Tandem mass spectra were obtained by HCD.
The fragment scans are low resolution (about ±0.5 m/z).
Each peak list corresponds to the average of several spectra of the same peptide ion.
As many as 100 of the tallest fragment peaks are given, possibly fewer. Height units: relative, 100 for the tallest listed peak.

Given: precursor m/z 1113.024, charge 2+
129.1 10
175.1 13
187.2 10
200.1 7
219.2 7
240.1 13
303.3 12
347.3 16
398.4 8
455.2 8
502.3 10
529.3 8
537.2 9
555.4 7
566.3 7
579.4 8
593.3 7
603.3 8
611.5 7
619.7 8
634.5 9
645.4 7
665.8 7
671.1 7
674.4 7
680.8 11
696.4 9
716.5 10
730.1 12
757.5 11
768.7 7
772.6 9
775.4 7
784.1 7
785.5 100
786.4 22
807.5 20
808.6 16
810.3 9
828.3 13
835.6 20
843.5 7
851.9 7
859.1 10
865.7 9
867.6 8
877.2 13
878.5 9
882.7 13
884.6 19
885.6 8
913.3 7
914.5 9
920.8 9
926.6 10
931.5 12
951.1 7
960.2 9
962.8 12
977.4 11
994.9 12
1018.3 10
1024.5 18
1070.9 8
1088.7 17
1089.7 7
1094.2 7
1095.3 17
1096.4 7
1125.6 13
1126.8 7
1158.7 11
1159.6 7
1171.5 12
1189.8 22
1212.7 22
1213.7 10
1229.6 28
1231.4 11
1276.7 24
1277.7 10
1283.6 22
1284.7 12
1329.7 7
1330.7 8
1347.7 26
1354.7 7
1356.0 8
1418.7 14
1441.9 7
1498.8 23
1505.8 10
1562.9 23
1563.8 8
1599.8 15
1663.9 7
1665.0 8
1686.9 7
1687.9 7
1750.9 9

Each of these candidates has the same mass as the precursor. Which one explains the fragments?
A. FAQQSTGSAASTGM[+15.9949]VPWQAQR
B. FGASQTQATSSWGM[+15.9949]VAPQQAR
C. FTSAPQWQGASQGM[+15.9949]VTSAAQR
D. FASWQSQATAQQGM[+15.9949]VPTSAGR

Answer A: FAQQSTGSAASTGM[+15.9949]VPWQAQR.

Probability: 99%
Fragment ions: 175.1 [y1], 219.2 [b2], 303.3 [y2], 347.3 [b3], 502.3 [y4], 645.4 [b6-H2O], 674.4 [y12++], 785.5 [y6], 786.4 [y6 iso1], 807.5 [b8], 867.6 [y7-NH3], 878.5 [b9], 884.6 [y7], 885.6 [y7 iso1], 931.5 [b10-H2O], 1088.7 [y9], 1089.7 [y9 iso1], 1189.8 [y10], 1276.7 [y11], 1277.7 [y11 iso1], 1329.7 [y12-H2O], 1330.7 [y12-NH3], 1347.7 [y12], 1418.7 [y13], 1505.8 [y14], 1562.9 [y15], 1563.8 [y15 iso1], 1663.9 [y16], 1665.0 [y16 iso1], 1750.9 [y17]